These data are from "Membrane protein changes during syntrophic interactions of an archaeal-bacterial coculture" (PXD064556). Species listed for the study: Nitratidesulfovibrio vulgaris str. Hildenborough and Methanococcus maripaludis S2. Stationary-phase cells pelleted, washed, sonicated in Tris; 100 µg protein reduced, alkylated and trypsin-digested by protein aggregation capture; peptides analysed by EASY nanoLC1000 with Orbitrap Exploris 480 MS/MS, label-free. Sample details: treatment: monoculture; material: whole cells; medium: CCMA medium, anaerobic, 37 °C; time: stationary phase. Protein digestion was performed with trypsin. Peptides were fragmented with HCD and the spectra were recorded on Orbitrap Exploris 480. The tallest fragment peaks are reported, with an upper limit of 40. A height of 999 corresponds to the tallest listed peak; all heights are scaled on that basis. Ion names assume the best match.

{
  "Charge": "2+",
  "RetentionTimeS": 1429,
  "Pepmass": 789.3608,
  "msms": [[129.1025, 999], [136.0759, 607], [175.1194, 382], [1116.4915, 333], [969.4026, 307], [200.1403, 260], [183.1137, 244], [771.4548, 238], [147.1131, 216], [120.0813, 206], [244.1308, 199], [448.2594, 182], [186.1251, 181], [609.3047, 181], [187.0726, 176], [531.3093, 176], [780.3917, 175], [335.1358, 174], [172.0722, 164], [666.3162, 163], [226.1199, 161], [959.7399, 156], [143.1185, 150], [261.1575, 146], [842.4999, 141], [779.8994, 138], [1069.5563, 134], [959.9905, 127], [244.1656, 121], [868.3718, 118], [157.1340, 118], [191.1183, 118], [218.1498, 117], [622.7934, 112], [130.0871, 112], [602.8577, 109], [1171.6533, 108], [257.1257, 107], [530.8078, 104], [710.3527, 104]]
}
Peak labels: 120.0813 [immonium F], 129.1025 [y1-18], 130.0871 [y1-17], 147.1131 [y1], 191.1183 [a2], 244.1308 [y2-17], 261.1575 [y2], 609.3047 [b5], 622.7934 [y10^2+], 666.3162 [y5], 710.3527 [b6], 868.3718 [y7], 969.4026 [y8], 1116.4915 [y9]
Top candidate: FADKFTSDFEENK
Conf.: confident, 99%
Modified residues: none
Molecular formula: C71H100N16O25
Monoisotopic mass: 1576.7046 Da
Precursor error: +1.6 ppm
Bond coverage: 7 of 12
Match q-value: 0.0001
Protein's organism: Methanococcus maripaludis
Order taken from the database: F1-D3, S7-D8, F9-E11